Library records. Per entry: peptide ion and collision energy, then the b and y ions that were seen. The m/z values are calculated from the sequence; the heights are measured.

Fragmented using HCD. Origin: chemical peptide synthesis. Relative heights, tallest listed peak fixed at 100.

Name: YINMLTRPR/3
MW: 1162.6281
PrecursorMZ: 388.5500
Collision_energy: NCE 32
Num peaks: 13
175.119 13 y1
265.164 2 y4(2+)
272.172 15 y2
277.155 2 b2
321.706 7 y5(2+)
387.226 15 y6(2+)
428.273 2 y3
444.248 100 y7(2+)
500.790 51 y8(2+)
529.320 8 y4
642.405 11 y5
773.445 5 y6
887.488 3 y7

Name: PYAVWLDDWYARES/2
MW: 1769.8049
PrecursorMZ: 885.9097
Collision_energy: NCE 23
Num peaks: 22
261.123 35 b2
332.160 84 b3
391.194 15 y3
431.229 90 b4
462.231 22 y4
617.308 46 b5
625.294 23 y5
730.392 35 b6
768.867 30 b12(2+)
811.373 24 y6
833.388 49 b13(2+)
845.419 16 b7
926.400 18 y7
960.446 16 b8
1041.427 62 y8
1146.526 7 b9
1154.511 59 y9
1309.589 9 b10
1340.591 100 y10
1380.626 4 b11
1439.659 23 y11
1510.696 28 y12

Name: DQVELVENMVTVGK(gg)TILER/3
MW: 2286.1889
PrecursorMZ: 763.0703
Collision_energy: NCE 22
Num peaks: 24
175.119 11 y1
244.093 81 b2
304.162 5 y2
343.161 27 b3
417.246 5 y3
465.772 7 y7(2+)
472.204 17 b4
515.306 6 y8(2+)
530.330 4 y4
565.830 14 y9(2+)
585.288 13 b5
615.364 3 y10(2+)
631.377 8 y5
684.356 12 b6
737.906 11 y12(2+)
802.427 38 y13(2+)
851.961 55 y14(2+)
873.515 7 y6
908.503 61 y15(2+)
930.537 33 y7
973.025 93 y16(2+)
1022.559 100 y17(2+)
1130.653 18 y9
1229.721 6 y10

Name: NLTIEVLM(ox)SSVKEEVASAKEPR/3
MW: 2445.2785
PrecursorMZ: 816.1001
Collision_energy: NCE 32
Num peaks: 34
175.119 13 y1
228.134 90 b2
272.172 81 y2
329.182 37 b3
401.214 12 y3
429.246 3 y8(2+)
442.266 7 b4
529.309 8 y4
558.288 3 y10(2+)
571.309 14 b5
600.346 17 y5
622.336 13 y11(2+)
670.377 9 b6
671.870 6 y12(2+)
687.378 28 y6
715.386 14 y13(2+)
758.416 47 y7
758.902 22 y14(2+)
832.420 41 y15(2+)
857.484 47 y8
880.461 8 b16(2+)
888.962 65 y16(2+)
938.496 56 y17(2+)
986.527 16 y9
1003.017 94 y18(2+)
1017.529 9 b9
1059.559 65 y19(2+)
1088.064 7 b20(2+)
1110.083 100 y20(2+)
1115.569 27 y10
1243.664 28 y11
1342.733 7 y12
1429.765 9 y13
1516.797 12 y14

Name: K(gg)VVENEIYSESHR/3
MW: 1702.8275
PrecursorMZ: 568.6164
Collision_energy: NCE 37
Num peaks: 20
175.119 18 y1
200.109 1 y3(2+)
308.146 4 y5(2+)
312.178 5 y2
342.214 8 b2
342.687 1 b5(2+)
389.678 3 y6(2+)
399.210 20 y3
441.282 11 b3
528.253 15 y4
570.325 8 b4
615.284 66 y5
684.367 14 b5
778.348 100 y6
813.410 27 b6
891.432 16 y7
926.494 4 b7
1020.474 2 y8
1134.517 3 y9
1263.560 2 y10

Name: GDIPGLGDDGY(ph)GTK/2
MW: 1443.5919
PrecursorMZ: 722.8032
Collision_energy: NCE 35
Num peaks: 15
147.113 24 y1
173.056 3 b2
248.160 7 y2
286.140 6 b3
305.182 17 y3
440.214 30 b5
548.212 4 y4
580.237 100 y11(2+)
605.233 50 y5
720.260 50 y6
835.287 15 y7
892.308 77 y8
1005.392 19 y9
1062.414 64 y10
1159.467 33 y11

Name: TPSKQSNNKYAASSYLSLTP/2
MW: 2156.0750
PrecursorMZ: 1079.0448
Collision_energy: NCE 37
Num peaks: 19
116.071 74 y1
199.108 100 b2
217.118 78 y2
286.140 29 b3
414.235 50 b4
542.293 62 b5
574.788 27 b10(2+)
610.307 34 b11(2+)
629.325 31 b6
645.826 30 b12(2+)
732.857 20 b14(2+)
743.368 43 b7
814.389 22 b15(2+)
857.411 61 b8
985.506 49 b9
1021.513 23 b19(2+)
1148.569 22 b10
1219.607 44 b11
1290.644 31 b12

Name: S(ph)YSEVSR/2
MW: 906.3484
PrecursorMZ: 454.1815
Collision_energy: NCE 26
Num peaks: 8
175.119 18 y1
262.151 33 y2
331.069 12 b2
361.219 50 y3
418.101 5 b3
490.262 50 y4
577.294 100 y5
740.357 7 y6

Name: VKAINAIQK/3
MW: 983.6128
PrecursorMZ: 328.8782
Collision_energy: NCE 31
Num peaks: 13
147.113 100 y1
194.631 9 y3(2+)
228.171 37 b2
275.171 89 y2
299.208 30 b3
388.255 59 y3
412.292 20 b4
443.279 13 y8(2+)
459.293 59 y4
573.336 17 y5
597.372 22 b6
686.420 13 y6
757.457 13 y7